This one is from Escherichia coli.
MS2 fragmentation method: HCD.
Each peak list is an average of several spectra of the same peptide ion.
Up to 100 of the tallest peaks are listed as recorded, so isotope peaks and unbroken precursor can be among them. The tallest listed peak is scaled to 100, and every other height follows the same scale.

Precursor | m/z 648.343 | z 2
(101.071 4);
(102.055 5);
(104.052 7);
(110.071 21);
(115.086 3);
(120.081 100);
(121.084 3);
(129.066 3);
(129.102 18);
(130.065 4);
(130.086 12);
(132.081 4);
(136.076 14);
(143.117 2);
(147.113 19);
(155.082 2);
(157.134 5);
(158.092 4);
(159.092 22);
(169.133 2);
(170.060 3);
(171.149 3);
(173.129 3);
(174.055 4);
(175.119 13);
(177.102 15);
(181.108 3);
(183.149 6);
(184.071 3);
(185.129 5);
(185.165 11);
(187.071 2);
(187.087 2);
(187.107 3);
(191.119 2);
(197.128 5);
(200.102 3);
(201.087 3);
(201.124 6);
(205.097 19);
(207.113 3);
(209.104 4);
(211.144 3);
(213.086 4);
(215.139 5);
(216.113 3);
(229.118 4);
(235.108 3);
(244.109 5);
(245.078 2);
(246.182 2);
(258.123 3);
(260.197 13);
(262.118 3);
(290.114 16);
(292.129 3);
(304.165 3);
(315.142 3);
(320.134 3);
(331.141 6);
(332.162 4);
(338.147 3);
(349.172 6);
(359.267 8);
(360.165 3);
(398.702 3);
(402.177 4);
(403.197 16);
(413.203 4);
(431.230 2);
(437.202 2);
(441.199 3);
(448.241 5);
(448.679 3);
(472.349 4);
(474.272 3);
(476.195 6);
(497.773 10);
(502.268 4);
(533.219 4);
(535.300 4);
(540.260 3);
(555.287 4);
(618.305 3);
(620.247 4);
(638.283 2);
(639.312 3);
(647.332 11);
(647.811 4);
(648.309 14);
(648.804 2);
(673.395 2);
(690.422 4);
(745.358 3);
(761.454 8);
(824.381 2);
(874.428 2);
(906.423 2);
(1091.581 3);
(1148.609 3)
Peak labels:
| m/z | ion |
|---|---|
| 147.113 | y1+ |
| 260.197 | y2+ |
| 359.267 | y3+ |
| 472.349 | y4+ |
| 690.422 | y5+ |
| 761.454 | y6+ |
| 474.272 | y7++ |
| 1091.581 | y9+ |
| 1148.609 | y10+ |
| 205.097 | b2+ |
| 292.129 | b3+ |
| 129.102 | y1-H2O+ |
| 130.086 | y1-NH3+ |
| 673.395 | y5-NH3+ |
| 187.087 | b2-H2O+ |
| 331.141 | b4-H2O+ |
| 177.102 | a2+ |
| 216.113 | int GW-CO |
| 244.109 | int GW |
| 258.123 | int WA |
| 262.118 | int AW[Dioxidation]-CO |
| 290.114 | int AW[Dioxidation] |
| 304.165 | int W[Dioxidation]L-CO |
| 315.142 | int GWA |
| 332.162 | int W[Dioxidation]L |
| 402.177 | int SGWA |
| 403.197 | int AW[Dioxidation]L |
| 431.230 | int W[Dioxidation]LV |
| 476.195 | int WAW[Dioxidation] |
| 502.268 | int AW[Dioxidation]LV |
| 533.219 | int GWAW[Dioxidation] |
| 120.081 | imm F |
| 159.092 | imm W |
| 121.084 | imm F iso1 |
Peptide call: FGSGWAW[Dioxidation]LVLK
Match confidence: very strong
Other possibilities: nothing close
Mods: dioxidation on W7
Protein match: Superoxide dismutase [Mn] (sodA, P00448)
Protein positions: 125-135
Organism: Escherichia coli
Order not shown by the fragments: none